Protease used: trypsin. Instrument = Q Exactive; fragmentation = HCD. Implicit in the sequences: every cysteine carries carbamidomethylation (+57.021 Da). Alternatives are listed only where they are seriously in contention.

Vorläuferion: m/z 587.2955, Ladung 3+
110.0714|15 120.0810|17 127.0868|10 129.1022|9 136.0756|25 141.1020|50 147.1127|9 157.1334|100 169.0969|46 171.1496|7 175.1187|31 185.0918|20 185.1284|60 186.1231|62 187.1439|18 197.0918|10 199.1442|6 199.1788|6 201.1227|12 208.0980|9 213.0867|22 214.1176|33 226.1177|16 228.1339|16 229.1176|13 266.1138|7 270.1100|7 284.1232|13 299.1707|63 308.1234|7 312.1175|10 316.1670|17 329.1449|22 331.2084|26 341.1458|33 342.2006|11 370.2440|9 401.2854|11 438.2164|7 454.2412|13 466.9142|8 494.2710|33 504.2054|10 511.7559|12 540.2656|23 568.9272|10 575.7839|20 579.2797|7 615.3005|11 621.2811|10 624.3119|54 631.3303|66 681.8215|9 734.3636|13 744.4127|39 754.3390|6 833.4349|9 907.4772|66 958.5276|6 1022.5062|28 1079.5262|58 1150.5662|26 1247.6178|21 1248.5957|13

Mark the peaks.
175.1187 = y1 | 331.2084 = y3 | 494.2710 = y4 | 631.3303 = y5 | 316.1670 = y5++ | 744.4127 = y6 | 907.4772 = y7 | 454.2412 = y7++ | 1022.5062 = y8 | 511.7559 = y8++ | 1079.5262 = y9 | 540.2656 = y9++ | 1150.5662 = y10 | 575.7839 = y10++ | 1247.6178 = y11 | 624.3119 = y11++ | 681.8215 = y12++ | 185.1284 = b2 | 299.1707 = b3 | 1248.5957 = b12-H2O | 157.1334 = a2 | 141.1020 = PA-CO internal | 169.0969 = PA internal | 185.0918 = DP-CO internal | 186.1231 = NV-CO internal | 213.0867 = DP internal | 214.1176 = NV internal | 226.1177 = PAG internal | 228.1339 = LN internal | 284.1232 = DPA internal | 329.1449 = NVD internal | 341.1458 = DPAG internal | 504.2054 = PAGN(deam)Y internal | 110.0714 = imm. H | 136.0756 = imm. Y

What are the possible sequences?
  ALNVDPAGN(deam)YIHYGVR [near certain]

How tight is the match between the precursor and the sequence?
The calculated m/z is 587.2969, so the error is -2.4 ppm.

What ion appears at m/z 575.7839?
The ion observed at m/z 575.7839 is y10++. It represents the last 10 residues (AGNYIHYGVR), charge 2+.